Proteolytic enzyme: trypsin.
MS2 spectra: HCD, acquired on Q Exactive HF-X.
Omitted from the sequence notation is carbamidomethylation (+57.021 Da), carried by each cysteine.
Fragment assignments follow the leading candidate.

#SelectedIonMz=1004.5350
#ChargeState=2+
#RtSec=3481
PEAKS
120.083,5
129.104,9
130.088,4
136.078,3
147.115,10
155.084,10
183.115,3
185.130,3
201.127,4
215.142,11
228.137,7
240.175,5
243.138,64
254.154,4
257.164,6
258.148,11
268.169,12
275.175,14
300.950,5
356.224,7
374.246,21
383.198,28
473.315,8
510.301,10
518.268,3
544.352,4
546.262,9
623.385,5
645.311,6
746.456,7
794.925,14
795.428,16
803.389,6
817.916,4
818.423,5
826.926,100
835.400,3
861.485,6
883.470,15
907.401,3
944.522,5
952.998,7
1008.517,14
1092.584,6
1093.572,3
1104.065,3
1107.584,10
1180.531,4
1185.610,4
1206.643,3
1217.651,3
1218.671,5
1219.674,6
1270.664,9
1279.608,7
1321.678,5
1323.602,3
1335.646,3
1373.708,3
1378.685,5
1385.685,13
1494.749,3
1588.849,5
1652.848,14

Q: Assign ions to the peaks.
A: 147.115 [y1], 275.175 [y2], 374.246 [y3], 473.315 [y4], 544.352 [y5], 746.456 [y7], 861.485 [y8], 1008.517 [y9], 1107.584 [y10], 1270.664 [y11], 1385.685 [y12], 1652.848 [y15], 826.926 [y15^2+], 883.470 [y16^2+], 243.138 [b2], 356.224 [b3], 510.301 [b5], 623.385 [b6], 129.104 [y1-18], 130.088 [y1-17], 257.164 [y2-18], 258.148 [y2-17], 944.522 [y9-64], 1321.678 [y12-64], 1588.849 [y15-64], 794.925 [y15-64^2+], 817.916 [y15-18^2+], 215.142 [a2], 155.084 [internal-PG], 228.137 [internal-VQ], 268.169 [internal-IPG], 383.198 [internal-PGID], 546.262 [internal-PGIDY], 136.078 [imm. Y], 795.428 [y15-64^2+ iso1], 818.423 [y15-18^2+ iso1]

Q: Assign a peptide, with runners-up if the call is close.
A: {"LEIPGIDYVM[Oxidation]DTTAVVQK": 0.99}

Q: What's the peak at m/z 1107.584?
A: Peak m/z 1107.584 -> y10: the last 10 residues (VMDTTAVVQK), charge 1+.

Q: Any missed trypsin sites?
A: None present.

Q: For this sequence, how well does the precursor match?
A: Referenced to the computed m/z of 1004.5190, the error is +15.9 ppm.